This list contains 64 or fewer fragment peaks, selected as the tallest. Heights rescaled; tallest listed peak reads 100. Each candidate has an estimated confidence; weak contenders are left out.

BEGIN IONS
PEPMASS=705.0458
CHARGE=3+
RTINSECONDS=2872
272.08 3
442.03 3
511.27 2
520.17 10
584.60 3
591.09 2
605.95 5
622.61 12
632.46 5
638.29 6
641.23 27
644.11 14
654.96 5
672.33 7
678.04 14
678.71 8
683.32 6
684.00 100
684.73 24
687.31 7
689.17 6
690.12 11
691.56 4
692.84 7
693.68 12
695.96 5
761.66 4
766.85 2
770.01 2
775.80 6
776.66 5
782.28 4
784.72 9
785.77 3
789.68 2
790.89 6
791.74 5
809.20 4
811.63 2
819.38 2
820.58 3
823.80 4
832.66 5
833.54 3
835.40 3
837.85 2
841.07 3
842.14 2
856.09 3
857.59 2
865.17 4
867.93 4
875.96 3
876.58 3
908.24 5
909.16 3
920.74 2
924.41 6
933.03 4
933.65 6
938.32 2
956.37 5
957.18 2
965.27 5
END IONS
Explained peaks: y10^2+ 641.23, y16^3+ 644.11, y8^2+ 520.17, y5 672.33
Interpretation: ALNSM(ox)GQDLERPLELRVR
Confidence: 0.99
Elemental formula: C88H153N29O29S | Explained intensity: 13% | Bond coverage: 4 of 17 | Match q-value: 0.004 | From protein: Desmoglein-1 (DSG1, Q02413) | Protein positions: 129-146 | Observed mass: 2112.116 Da

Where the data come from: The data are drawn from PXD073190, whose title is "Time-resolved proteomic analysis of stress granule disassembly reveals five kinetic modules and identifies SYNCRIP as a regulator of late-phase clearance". The sample derives from Homo sapiens. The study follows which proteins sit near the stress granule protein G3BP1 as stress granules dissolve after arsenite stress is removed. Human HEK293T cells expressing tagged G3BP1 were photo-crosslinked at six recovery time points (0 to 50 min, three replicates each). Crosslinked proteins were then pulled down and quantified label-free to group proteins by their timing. Recorded for this sample: strain: HEK293T; material: stress granule cores (cells); genotype: Halo-FLAG-G3BP1 expression; treatment: sodium arsenite stress then recovery, VL1 UV crosslinking; dose: 300 µM arsenite, 30 min; extract: anti-FLAG immunoprecipitation of G3BP1-proximal proteins. Digestion protease: trypsin. The spectra come from LTQ Orbitrap, and fragmentation was by CID. Fragment masses are of low resolution, good to about 0.5 m/z.